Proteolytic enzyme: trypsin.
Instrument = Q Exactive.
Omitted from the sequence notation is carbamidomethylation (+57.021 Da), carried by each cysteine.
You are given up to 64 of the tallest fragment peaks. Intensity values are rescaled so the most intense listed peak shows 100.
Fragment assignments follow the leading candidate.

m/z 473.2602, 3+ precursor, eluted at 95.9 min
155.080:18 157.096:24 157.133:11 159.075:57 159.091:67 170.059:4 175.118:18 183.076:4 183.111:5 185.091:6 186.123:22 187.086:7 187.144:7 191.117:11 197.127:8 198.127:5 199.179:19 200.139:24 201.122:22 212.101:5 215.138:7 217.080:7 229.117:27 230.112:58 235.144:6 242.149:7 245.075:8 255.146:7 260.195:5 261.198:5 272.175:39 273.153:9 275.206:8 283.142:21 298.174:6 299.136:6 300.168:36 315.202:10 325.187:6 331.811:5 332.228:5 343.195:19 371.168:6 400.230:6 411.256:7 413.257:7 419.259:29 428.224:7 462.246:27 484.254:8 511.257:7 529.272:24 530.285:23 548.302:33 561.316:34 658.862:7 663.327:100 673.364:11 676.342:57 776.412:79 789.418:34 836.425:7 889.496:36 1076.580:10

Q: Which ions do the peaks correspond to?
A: 275.21 y2; 332.23 y3; 419.26 y4; 548.30 y5; 663.33 y6; 776.41 y7; 889.50 y8; 658.86 y12 2+; 159.08 b2; 230.11 b3; 343.20 b4; 529.27 b5; 315.20 y3-NH3; 530.29 y5-H2O; 212.10 b3-H2O; 325.19 b4-H2O; 186.12 internal-GK; 201.12 internal-ID-CO; 217.08 internal-ES; 229.12 internal-ID; 242.15 internal-GAL; 245.08 internal-DE; 255.15 internal-SGK-H2O; 272.18 internal-LW-CO; 273.15 internal-SGK; 300.17 internal-LW; 428.22 internal-GALW; 159.09 imm(W)

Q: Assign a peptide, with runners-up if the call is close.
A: TGALWLIDESGKK
Probability correct: 0.99

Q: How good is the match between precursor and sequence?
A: The calculated m/z is 473.2610, so the error is -1.8 ppm.

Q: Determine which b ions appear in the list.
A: b2, b3, b4 and b5.